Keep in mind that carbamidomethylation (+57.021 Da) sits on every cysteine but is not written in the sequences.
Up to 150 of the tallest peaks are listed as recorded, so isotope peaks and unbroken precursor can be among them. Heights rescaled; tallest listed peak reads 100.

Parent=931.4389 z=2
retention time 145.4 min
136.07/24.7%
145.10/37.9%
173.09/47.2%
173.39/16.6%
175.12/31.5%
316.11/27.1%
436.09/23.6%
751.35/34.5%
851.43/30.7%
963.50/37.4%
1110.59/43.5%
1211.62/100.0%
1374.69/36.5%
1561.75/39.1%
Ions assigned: 175.12 y(1); 751.35 y(5); 963.50 y(7); 1211.62 y(9); 1374.69 y(10); 173.09 b(2); 145.10 a(2); 316.11 int(AED); 136.07 immonium Y
ID: TAEDAYTFLVNWFER [almost certain, 99%]
Mods: none
Monoisotopic mass: 1860.8683 Da
Precursor error: -2.7 ppm
Intensity explained: 71%
Order taken from the database: T1-A2, E3-A5, T7-F8, L9-V10, N11-E14

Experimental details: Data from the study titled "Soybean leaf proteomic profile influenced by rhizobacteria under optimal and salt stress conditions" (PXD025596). Material from Glycine max was analysed. Recorded for this sample: material: leaf; setting: growth chamber, vermiculite; time: 28 days after planting. Proteolysis was carried out with trypsin. Tandem mass spectra were obtained on Q Exactive HF.